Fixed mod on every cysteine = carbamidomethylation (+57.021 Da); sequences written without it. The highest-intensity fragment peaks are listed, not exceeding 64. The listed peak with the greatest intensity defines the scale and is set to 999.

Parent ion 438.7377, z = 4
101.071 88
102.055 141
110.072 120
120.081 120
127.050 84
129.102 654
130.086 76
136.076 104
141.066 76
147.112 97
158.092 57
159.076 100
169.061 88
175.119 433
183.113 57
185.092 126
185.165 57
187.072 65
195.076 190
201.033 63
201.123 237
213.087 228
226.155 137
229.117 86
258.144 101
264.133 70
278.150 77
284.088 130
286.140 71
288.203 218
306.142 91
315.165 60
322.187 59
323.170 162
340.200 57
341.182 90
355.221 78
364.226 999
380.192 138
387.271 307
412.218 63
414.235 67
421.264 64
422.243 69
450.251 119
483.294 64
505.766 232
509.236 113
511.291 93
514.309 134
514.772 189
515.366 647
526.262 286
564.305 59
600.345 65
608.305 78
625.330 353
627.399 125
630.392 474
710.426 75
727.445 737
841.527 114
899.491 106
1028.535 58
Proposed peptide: NPKGEVVEGDPDKVLR - 99%
Mass error: +0.2 ppm; Share of listed intensity explained: 74%; Cleavages seen: 11 of 15; Protein: Mitochondrial import inner membrane translocase subunit TIM44 (TIMM44, O43615); Protein positions: 403-418; Species: Homo sapiens; Observed mass: 1750.922 Da; Order not shown by the fragments: N1-K3, G4-E5, G9-D10
Matched peaks:
101.071 88 ?
102.055 141 imm. E
110.072 120 ?
120.081 120 ?
127.050 84 ?
129.102 654 ?
130.086 76 ?
136.076 104 ?
141.066 76 ?
147.112 97 ?
158.092 57 y1-NH3
159.076 100 internal GE-CO
169.061 88 internal GE-H2O
175.119 433 y1
183.113 57 ?
185.092 126 internal DP-CO
185.165 57 ?
187.072 65 internal GE
195.076 190 b2-NH3
201.033 63 ?
201.123 237 internal EV-CO
213.087 228 internal DP
226.155 137 internal PK
229.117 86 internal EV
258.144 101 ?
264.133 70 ?
278.150 77 ?
284.088 130 ?
286.140 71 internal GEV
288.203 218 y2
306.142 91 ?
315.165 60 internal KGE
322.187 59 b3-H2O
323.170 162 b3-NH3
340.200 57 b3
341.182 90 internal PDK
355.221 78 y6-H2O++
364.226 999 y6++
380.192 138 b4-NH3
387.271 307 y3
412.218 63 internal PKGE
414.235 67 internal KGEV
421.264 64 ?
422.243 69 ?
450.251 119 y8++
483.294 64 ?
505.766 232 y9-H2O++
509.236 113 b5-NH3
511.291 93 ?
514.309 134 ?
514.772 189 y9++
515.366 647 y4
526.262 286 b5
564.305 59 y10++
600.345 65 ?
608.305 78 b6-NH3
625.330 353 b6
627.399 125 ?
630.392 474 y5
710.426 75 y6-NH3
727.445 737 y6
841.527 114 ?
899.491 106 y8
1028.535 58 y9

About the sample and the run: The sample was taken from Homo sapiens. The digest was prepared with trypsin. Peptides were fragmented with HCD.